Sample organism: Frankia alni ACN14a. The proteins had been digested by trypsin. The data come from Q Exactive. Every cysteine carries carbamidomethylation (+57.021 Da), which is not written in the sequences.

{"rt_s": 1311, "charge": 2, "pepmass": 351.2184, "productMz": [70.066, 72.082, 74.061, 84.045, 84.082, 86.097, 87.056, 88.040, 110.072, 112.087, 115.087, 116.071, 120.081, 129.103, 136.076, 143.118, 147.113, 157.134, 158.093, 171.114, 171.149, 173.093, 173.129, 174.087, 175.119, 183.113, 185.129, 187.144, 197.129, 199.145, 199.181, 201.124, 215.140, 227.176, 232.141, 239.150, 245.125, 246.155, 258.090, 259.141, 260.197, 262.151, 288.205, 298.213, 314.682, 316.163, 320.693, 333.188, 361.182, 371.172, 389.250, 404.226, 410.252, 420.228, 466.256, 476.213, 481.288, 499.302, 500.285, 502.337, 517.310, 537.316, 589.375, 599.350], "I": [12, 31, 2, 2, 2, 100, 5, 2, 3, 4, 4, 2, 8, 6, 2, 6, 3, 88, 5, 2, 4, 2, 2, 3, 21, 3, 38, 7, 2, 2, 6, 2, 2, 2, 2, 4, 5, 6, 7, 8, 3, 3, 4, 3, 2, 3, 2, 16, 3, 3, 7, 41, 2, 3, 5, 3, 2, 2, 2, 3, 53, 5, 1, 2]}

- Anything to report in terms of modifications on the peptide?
  None to report.

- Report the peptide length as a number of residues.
  Residue count: 7.

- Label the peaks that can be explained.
  m/z 175.119: y1+ +R
m/z 262.151: y2+ +S
m/z 333.188: y3+ +A
m/z 404.226: y4+ +A
m/z 517.310: y5+ +L
m/z 185.129: b2+ +AL
m/z 298.213: b3+ +L
m/z 158.093: y1-NH3+
m/z 245.125: y2-NH3+
m/z 316.163: y3-NH3+
m/z 499.302: y5-H2O+
m/z 500.285: y5-NH3+
m/z 157.134: a2+
m/z 199.181: int LL-CO
m/z 227.176: int LL
m/z 86.097: imm. L/I
m/z 112.087: imm. R-NH3

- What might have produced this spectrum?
  ALLAASR
Probability: 0.98